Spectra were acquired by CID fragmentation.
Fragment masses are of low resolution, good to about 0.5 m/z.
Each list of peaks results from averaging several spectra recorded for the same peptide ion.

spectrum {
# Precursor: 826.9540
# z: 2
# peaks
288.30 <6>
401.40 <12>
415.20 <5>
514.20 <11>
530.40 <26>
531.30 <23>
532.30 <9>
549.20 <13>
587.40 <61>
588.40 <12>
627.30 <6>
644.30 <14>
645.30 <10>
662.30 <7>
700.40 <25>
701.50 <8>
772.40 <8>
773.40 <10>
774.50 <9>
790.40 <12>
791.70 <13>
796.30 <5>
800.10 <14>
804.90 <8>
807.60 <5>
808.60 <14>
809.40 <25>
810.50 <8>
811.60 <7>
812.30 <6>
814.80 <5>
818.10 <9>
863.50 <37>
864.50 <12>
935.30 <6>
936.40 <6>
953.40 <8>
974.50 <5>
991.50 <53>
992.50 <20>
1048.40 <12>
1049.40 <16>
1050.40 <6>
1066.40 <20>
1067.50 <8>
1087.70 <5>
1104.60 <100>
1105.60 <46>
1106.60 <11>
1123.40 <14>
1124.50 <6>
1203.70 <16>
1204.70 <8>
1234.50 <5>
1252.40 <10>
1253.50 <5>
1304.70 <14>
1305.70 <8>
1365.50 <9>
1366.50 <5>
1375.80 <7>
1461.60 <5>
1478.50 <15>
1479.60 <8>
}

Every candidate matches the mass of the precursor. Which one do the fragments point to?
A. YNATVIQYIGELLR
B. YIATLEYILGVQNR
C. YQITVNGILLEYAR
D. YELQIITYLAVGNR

A: YNATVIQYIGELLR.

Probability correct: 99%
Ion assignments: y2 = 288.30, y3 = 401.40, y4 = 530.40, b5 = 549.20, y5 = 587.40, y5 13C = 588.40, b6-H2O = 644.30, b6 = 662.30, y6 = 700.40, y6 13C = 701.50, b7-H2O = 772.40, b7-NH3 = 773.40, b7 = 790.40, precursor-H2O++ = 818.10, y7 = 863.50, y7 13C = 864.50, b8-H2O = 935.30, b8-NH3 = 936.40, b8 = 953.40, y8-NH3 = 974.50, y8 = 991.50, y8 13C = 992.50, b9-NH3 = 1049.40, b9-NH3 13C = 1050.40, b9 = 1066.40, b9 13C = 1067.50, y9-NH3 = 1087.70, y9 = 1104.60, y9 13C = 1105.60, b10 = 1123.40, b10 13C = 1124.50, y10 = 1203.70, y10 13C = 1204.70, b11-H2O = 1234.50, y11 = 1304.70, y11 13C = 1305.70, y12 = 1375.80, b13-NH3 = 1461.60